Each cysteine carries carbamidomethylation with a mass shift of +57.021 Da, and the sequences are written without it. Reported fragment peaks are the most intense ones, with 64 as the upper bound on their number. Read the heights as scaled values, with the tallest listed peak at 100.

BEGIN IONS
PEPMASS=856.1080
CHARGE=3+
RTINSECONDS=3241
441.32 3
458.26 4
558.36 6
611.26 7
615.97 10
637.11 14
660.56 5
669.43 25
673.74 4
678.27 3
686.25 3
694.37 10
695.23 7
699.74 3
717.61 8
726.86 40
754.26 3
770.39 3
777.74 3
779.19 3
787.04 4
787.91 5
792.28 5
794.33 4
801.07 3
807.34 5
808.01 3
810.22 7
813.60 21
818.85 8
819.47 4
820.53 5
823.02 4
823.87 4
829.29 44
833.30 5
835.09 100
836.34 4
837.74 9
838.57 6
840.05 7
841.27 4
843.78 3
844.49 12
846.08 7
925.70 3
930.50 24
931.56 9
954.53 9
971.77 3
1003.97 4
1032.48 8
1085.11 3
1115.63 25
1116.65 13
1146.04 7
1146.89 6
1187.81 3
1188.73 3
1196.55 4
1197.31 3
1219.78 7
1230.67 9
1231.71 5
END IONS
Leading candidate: KM(+15.99)NLGVGAYRDDN(+0.98)GKPYVLPSVR [90%]
PTMs: oxidation on M2 and deamidation on N13; Elemental formula: C112H180N32O35S; Monoisotopic mass: 2565.3010 Da; Error: +0.5 ppm; Share of listed intensity explained: 29%; Bond coverage: 10 of 22; Source protein: Aspartate aminotransferase, mitochondrial (Got2, P05202); Organism: Mus musculus; Residues the ladder does not order: N3-L4, G7-D12, G14-K15, P16-L19, P20-V22
Identified fragments:
mz,ion
1115.63,y10+
930.50,y8+
813.60,y22+++
1116.65,y10+ isotope
615.97,y11++
1230.67,y11+
954.53,y17++
931.56,y8+ isotope
1032.48,y19++
818.85,b15++
1219.78,y22++
1146.04,y21++
1231.71,y11+ isotope
1003.97,y18++
1196.55,b22++
458.26,y4+
770.39,b8-NH3+

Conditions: The sample is from Mus musculus. The sample: strain: C57BL/6J; material: soleus muscle; treatment: hypergravity. The digestion used trypsin. Spectrometer: LTQ Orbitrap Elite. Fragment tolerance: 0.5 m/z.